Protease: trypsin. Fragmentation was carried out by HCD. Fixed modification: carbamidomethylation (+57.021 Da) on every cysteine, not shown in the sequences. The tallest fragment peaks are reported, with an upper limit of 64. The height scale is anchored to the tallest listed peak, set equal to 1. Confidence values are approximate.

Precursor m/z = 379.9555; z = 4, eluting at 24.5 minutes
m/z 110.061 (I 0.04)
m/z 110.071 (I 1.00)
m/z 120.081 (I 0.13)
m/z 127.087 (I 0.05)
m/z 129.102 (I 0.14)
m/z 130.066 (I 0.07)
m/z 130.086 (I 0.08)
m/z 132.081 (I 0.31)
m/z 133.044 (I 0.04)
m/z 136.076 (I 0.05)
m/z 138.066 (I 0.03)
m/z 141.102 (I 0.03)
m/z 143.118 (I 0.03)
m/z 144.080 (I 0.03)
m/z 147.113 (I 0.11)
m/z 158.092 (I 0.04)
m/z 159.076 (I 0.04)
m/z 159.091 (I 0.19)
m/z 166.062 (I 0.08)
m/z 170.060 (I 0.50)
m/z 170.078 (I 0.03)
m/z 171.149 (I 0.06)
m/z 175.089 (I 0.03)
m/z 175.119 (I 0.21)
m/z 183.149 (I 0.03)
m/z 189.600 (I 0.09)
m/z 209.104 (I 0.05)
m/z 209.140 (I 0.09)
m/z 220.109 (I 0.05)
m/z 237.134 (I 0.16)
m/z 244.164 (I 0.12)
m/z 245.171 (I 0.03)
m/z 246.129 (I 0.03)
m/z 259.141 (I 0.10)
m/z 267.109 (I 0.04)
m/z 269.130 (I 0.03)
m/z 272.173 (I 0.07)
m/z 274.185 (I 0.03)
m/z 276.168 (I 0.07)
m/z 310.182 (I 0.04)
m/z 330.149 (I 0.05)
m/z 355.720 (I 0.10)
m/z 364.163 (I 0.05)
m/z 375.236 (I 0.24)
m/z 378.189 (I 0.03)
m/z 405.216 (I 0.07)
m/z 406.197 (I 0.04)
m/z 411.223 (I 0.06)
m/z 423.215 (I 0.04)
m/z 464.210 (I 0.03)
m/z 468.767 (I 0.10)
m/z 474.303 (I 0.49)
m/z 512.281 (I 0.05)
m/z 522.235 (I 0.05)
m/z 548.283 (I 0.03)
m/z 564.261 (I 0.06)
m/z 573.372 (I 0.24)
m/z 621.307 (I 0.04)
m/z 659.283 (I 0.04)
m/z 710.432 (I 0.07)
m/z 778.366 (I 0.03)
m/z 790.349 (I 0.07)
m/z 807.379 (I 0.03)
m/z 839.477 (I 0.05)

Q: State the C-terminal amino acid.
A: R, that is, arginine.

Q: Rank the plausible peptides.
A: WVHASPEHVVVTR
Confidence: very high
Runners-up: n/a

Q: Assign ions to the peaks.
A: 110.071 = H immonium; 158.092 = y1-NH3; 159.076 = internal AS; 159.091 = W immonium; 175.119 = y1; 209.104 = internal HA; 209.140 = internal VH-CO; 237.134 = internal VH; 259.141 = y2-NH3; 267.109 = internal EH; 276.168 = y2; 355.720 = y6++; 364.163 = internal PEH; 375.236 = y3; 411.223 = y11+++; 423.215 = b3; 468.767 = y8++; 474.303 = y4; 512.281 = y9++; 573.372 = y5; 710.432 = y6; 807.379 = b7; 839.477 = y7